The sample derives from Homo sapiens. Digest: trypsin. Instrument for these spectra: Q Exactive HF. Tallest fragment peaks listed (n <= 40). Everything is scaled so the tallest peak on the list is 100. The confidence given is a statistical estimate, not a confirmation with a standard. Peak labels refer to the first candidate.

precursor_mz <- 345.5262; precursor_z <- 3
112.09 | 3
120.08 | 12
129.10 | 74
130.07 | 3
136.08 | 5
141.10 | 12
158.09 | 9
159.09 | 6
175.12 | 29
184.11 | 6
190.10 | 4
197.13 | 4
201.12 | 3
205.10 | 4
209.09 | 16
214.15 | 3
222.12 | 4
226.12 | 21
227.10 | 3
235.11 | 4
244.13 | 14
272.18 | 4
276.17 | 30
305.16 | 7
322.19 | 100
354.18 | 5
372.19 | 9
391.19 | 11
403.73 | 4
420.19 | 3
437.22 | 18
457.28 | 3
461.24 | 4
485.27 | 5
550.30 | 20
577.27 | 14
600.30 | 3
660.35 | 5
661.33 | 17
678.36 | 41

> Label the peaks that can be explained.
R-NH3 immonium = 112.09; F immonium = 120.08; y1-NH3 = 158.09; y1 = 175.12; a2 = 201.12; int DK = 244.13; y2-NH3 = 305.16; y2 = 322.19; int DKQ = 372.19; y6 2+ = 403.73; y3-NH3 = 420.19; y3 = 437.22; a4 = 457.28; y7 2+ = 461.24; b4 = 485.27; y4 = 550.30; y5-H2O = 660.35; y5-NH3 = 661.33; y5 = 678.36

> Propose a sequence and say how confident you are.
- IDKQIDFR 0.99

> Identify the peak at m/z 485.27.
m/z 485.27 corresponds to b4, i.e. the first 4 residues (IDKQ), charge 1+.